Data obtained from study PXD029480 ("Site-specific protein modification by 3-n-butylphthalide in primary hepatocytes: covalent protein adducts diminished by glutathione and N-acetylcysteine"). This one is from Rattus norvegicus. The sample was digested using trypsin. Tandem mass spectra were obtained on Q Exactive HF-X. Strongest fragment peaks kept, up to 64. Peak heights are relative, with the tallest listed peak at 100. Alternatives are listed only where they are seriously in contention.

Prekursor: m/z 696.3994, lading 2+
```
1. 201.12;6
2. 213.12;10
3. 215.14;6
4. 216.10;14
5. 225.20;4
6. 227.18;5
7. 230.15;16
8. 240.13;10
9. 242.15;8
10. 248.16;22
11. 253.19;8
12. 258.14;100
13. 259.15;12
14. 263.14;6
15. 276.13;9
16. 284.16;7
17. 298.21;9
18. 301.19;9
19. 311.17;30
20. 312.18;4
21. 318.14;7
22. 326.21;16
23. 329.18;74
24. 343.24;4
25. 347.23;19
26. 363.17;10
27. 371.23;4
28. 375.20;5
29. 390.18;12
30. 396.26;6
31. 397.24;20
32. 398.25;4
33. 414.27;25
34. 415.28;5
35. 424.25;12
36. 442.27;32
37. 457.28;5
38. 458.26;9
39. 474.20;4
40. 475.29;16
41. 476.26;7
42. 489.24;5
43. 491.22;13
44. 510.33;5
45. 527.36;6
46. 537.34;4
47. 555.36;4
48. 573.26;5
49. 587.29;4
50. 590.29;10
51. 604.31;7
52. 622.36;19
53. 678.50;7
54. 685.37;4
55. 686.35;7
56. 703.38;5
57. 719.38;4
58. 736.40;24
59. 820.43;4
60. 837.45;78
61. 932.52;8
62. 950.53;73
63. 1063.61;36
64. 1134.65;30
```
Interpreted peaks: 215.14 is internal LT; 216.10 is internal TN; 230.15 is a3; 240.13 is b3-H2O; 242.15 is internal GIA; 248.16 is y2; 258.14 is b3; 301.19 is a4; 311.17 is b4-H2O; 329.18 is b4; 347.23 is y3; 363.17 is internal TNF; 390.18 is internal NFQ; 414.27 is a5; 424.25 is b5-H2O; 442.27 is b5; 457.28 is y4-H2O; 458.26 is y4-NH3; 475.29 is y4; 527.36 is a6; 537.34 is b6-H2O; 555.36 is b6; 622.36 is y5; 719.38 is y6-NH3; 736.40 is y6; 820.43 is y7-NH3; 837.45 is y7; 932.52 is y8-H2O; 950.53 is y8; 1063.61 is y9; 1134.65 is y10
Ranking:
1. SGIALLTNFQVTK [very strong, 99%]
PTMs: none | Formula: C63H106N16O19 | Monoisotopic mass: 1390.7820 Da | Mass error: +1.6 ppm | Share of listed intensity explained: 76% | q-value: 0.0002 | Neutral mass: 1390.784 Da